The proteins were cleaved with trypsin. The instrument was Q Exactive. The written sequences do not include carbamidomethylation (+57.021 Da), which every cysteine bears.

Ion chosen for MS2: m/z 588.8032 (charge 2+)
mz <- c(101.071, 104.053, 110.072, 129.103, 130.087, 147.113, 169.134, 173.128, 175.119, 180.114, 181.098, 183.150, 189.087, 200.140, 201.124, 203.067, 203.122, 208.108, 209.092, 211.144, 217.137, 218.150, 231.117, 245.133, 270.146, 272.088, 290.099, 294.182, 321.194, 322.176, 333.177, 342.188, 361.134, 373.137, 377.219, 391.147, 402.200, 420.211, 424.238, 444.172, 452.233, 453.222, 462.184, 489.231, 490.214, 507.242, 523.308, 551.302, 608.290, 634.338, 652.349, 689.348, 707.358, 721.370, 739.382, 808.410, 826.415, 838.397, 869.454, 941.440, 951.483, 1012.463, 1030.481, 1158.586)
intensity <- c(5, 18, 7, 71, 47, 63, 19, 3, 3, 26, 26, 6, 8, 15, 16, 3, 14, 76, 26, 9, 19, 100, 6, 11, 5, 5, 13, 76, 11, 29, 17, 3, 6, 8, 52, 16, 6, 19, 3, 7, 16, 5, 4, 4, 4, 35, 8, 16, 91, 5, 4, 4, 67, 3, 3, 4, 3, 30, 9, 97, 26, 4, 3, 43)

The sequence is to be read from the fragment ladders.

The precursor is at m/z 588.8032, its charge is 2+, and its neutral mass is 1175.592 Da.

y series (read from the C-terminus; start 19.018, water plus a proton):
y1 147.113: +128.095 = K
y2 218.150: +71.037 = A
y3 333.177: +115.027 = D
y4 420.211: +87.034 = S
y5 507.242: +87.031 = S
y6 608.290: +101.048 = T
y7 707.358: +99.068 = V
y8 838.397: +131.039 = M
y9 951.483: +113.086 = L/I
Last y ion to whole peptide (MH+): 225.12 = a gap that could be P + Q

Result: <225.12>LMVTSSDAK, incomplete where a mass is shown. Each L may be isoleucine.

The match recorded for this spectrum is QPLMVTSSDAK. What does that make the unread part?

225.12: QP, 225.111 by calculation
Its calculated mass is 1175.586 Da, and the precursor gives 1175.592.

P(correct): 99%
Peaks accounted for: {"y1": 147.11, "y2": 218.15, "y3": 333.18, "y4": 420.21, "y5": 507.24, "y6": 608.29, "y7": 707.36, "y8": 838.40, "y9": 951.48, "b10": 1030.48, "y1-18": 129.10, "y1-17": 130.09, "y2-18": 200.14, "y2-17": 201.12, "y4-18": 402.20, "y5-18": 489.23, "y5-17": 490.21, "y7-18": 689.35, "b2-18": 208.11, "b2-17": 209.09, "b3-18": 321.19, "b3-17": 322.18, "b4-18": 452.23, "b4-17": 453.22, "b5-18": 551.30, "b6-18": 652.35, "b7-18": 739.38, "b8-18": 826.42, "b9-18": 941.44, "a1": 101.07, "internal PL-28": 183.15, "internal TS": 189.09, "internal SD": 203.07, "internal MV-28": 203.12, "internal PL": 211.14, "internal LM-28": 217.14, "internal MV": 231.12, "internal LM": 245.13, "internal SSD-18": 272.09, "internal SSD": 290.10, "internal PLM": 342.19, "internal SSDA": 361.13, "internal TSSD": 391.15, "imm M": 104.05}